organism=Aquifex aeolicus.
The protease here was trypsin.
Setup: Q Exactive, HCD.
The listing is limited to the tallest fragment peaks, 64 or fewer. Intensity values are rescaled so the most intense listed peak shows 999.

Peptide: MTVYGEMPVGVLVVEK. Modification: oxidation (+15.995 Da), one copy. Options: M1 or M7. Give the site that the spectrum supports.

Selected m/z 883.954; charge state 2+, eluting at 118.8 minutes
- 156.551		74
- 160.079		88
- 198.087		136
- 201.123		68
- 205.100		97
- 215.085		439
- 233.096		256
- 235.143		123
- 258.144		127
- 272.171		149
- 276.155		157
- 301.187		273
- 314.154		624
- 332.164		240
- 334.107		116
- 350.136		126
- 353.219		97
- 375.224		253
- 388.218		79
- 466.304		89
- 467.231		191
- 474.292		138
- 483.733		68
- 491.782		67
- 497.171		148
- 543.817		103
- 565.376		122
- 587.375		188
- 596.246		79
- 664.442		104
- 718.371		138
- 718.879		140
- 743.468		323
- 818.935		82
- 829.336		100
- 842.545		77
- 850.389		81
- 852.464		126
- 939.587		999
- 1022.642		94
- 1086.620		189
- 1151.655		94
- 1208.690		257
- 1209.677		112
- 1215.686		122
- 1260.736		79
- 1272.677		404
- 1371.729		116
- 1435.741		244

The modification sits at M7, so the peptide is MTVYGEM[+15.9949]PVGVLVVEK. Agreement with b2+ at 233.096, y12+ at 1272.677 and y13+ at 1435.741 is found for M7 but not for M1.

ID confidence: 0.99
Fragment assignments:
ion	m/z
internal TV	201.123
a2+	205.100
b2-H2O+	215.085
b2+	233.096
y2-H2O+	258.144
y2+	276.155
b3-H2O+	314.154
b3+	332.164
internal GEM[+15.9949]	334.107
internal YGE	350.136
internal PVGV	353.219
y3+	375.224
internal PVGVL	466.304
y4+	474.292
internal YGEM[+15.9949]	497.171
y10++	543.817
y5+	587.375
y13++	718.371
y13++ isotope	718.879
y7+	743.468
y8+	842.545
y9+	939.587
y10+	1086.620
y12-CH4SO+	1208.690
y12+	1272.677
y13+	1435.741